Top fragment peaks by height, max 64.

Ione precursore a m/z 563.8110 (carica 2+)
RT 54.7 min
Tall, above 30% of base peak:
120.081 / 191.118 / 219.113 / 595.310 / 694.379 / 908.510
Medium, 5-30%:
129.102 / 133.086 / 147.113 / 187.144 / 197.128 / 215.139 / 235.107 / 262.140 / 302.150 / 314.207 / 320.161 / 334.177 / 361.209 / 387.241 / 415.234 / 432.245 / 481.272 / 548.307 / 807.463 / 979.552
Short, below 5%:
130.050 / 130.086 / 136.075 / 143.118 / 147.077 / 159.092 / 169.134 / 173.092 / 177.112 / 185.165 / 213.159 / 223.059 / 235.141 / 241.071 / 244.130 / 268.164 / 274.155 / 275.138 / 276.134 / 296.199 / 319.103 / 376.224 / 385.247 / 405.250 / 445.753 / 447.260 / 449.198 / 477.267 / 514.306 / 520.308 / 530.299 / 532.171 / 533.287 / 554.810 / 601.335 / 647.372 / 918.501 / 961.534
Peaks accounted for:
- 147.113: y1
- 262.140: y2
- 361.209: y3
- 432.245: y4
- 595.310: y5
- 694.379: y6
- 807.463: y7
- 908.510: y8
- 979.552: y9
- 219.113: b2
- 320.161: b3
- 129.102: y1-H2O
- 130.086: y1-NH3
- 244.130: y2-H2O
- 445.753: y8-H2O 2+
- 961.534: y9-H2O
- 481.272: y9-H2O 2+
- 302.150: b3-H2O
- 415.234: b4-H2O
- 514.306: b5-H2O
- 191.118: a2
- 554.810: prec-H2O 2+
- 173.092: int. AT
- 185.165: int. LV-CO
- 187.144: int. TL-CO
- 197.128: int. TL-H2O
- 213.159: int. LV
- 215.139: int. TL
- 235.107: int. YA
- 296.199: int. TLV-H2O
- 314.207: int. TLV
- 334.177: int. VYA
- 376.224: int. LVY
- 385.247: int. ATLV
- 447.260: int. LVYA
- 120.081: imm F
- 136.075: imm Y
Assignment: FATLVYAVDK [99%]
Elemental formula: C54H83N11O15; Calculated monoisotopic mass: 1125.6070 Da; Precursor error: +0.4 ppm; Intensity explained: 88%; Backbone bonds with an ion: 9 of 9; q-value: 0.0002; Neutral mass: 1125.607 Da; Residues whose order the peaks leave open: none

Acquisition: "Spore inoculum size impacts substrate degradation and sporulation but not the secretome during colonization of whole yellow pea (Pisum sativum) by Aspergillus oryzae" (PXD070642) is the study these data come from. Organisms in this study: Lathyrus oleraceus and Aspergillus oryzae RIB40. Sample conditions: material: aqueous extract of colonized pea; time: 7 days; medium: whole yellow pea (solid-state fermentation). Protein cleavage by trypsin. Instrument = Orbitrap Exploris 480.